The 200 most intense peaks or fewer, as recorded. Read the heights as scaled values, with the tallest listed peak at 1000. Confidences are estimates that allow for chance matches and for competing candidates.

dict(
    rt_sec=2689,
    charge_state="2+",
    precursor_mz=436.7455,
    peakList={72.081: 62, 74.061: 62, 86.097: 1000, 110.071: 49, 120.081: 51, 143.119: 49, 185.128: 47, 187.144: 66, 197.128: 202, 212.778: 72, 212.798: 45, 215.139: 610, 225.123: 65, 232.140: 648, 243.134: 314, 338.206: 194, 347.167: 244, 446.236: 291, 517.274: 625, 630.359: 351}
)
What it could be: {"ELIAVDGR": 0.99}
Mods: none | Molecular formula: C37H65N11O13 | Precursor mass error: +0.1 ppm | Intensity explained: 88% | Bond coverage: 5 of 7 | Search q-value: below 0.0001 | Order taken from the database: E1-L2, G7-R8
Ions assigned:
232.140 y2
347.167 y3
446.236 y4
517.274 y5
630.359 y6
243.134 b2
225.123 b2-18
338.206 b3-18
215.139 a2
185.128 int IA
72.081 Imm-V
86.097 Imm-L/I

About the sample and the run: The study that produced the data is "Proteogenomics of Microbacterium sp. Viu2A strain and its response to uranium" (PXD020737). This sample is of Microbacterium sp. origin. Digestion: trypsin. Data were collected on Q Exactive HF.